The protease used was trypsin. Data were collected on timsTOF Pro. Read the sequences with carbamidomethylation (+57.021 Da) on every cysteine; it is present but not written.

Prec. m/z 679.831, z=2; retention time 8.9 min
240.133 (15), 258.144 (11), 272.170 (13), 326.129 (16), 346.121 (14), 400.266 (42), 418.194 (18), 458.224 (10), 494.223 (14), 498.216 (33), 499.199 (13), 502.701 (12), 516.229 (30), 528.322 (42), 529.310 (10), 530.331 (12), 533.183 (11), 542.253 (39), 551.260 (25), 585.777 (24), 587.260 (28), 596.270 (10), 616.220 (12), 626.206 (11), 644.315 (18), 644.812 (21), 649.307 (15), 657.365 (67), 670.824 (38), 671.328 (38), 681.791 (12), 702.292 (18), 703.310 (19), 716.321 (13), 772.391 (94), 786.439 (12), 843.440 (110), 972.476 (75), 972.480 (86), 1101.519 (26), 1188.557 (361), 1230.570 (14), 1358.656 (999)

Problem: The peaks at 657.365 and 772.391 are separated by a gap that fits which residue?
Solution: The observed gap, 115.026, agrees with the residue mass of aspartate (D), 115.027.

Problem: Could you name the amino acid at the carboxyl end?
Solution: Lysine [K].

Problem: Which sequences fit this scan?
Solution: AVSEEADEQPRK
Estimated confidence: confident

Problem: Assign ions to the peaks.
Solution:
240.133,b3-H2O
258.144,b3
346.121,int. SEE
400.266,y3
498.216,b5-H2O
516.229,b5
528.322,y4
542.253,y9-H2O²⁺
551.260,y9²⁺
585.777,y10-H2O²⁺
587.260,b6
644.315,y11²⁺
644.812,y11²⁺ 13C
657.365,y5
670.824,precursor-H2O²⁺
671.328,precursor-NH3²⁺
702.292,b7
772.391,y6
843.440,y7
972.476,y8
1101.519,y9
1188.557,y10
1358.656,precursor